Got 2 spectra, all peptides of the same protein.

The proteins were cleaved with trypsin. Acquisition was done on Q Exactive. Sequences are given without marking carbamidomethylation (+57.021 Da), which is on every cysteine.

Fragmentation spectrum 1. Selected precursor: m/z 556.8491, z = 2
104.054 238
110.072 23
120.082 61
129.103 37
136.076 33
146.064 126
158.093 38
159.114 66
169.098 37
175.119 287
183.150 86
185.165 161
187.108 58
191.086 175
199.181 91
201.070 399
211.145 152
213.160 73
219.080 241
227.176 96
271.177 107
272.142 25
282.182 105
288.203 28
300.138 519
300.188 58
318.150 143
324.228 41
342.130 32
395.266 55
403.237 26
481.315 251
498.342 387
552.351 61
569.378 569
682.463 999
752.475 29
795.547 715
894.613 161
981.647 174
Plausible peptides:
* MSVILAPLIR [99%]
Fragment assignments:
M immonium 104.054
y1-17 158.093
int. SV-28 159.114
int. AP 169.098
y1 175.119
int. PL-28 183.150
int. VI-28 185.165
int. SV 187.108
a2 191.086
int. IL-28 199.181
b2-18 201.070
int. PL 211.145
int. VI 213.160
b2 219.080
int. IL 227.176
y2-17 271.177
int. LAP 282.182
y2 288.203
b3-18 300.138
b3 318.150
int. PLI 324.228
int. ILAP 395.266
y4-17 481.315
y4 498.342
y5-17 552.351
y5 569.378
y6 682.463
y7 795.547
y8 894.613
y9 981.647

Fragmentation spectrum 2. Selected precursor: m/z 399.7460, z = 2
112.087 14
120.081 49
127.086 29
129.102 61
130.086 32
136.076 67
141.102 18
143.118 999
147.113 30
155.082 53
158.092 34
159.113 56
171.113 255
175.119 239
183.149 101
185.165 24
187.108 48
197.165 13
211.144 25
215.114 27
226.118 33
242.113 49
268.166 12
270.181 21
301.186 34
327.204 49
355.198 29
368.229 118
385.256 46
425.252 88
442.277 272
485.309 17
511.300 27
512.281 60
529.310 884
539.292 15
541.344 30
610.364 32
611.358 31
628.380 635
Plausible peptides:
* GIVSGPIR [99%]
Fragment assignments:
R-17 immonium 112.087
int. GP-28 127.086
a2 143.118
int. GP 155.082
y1-17 158.092
int. VS-28 159.113
b2 171.113
y1 175.119
int. PI-28 183.149
int. VS 187.108
int. PI 211.144
int. SGP 242.113
int. GPI 268.166
b3 270.181
int. SGPI 355.198
y3-17 368.229
y3 385.256
y4-17 425.252
y4 442.277
y5-18 511.300
y5-17 512.281
y5 529.310
y6-18 610.364
y6-17 611.358
y6 628.380

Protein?
Citrate lyase alpha chain (citF, A0AAE6IU37, Treponema phagedenis).

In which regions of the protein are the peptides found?
GIVSGPIR (243-250), MSVILAPLIR (412-421).

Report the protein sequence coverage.
The covered part amounts to 18 of 516 residues (3%).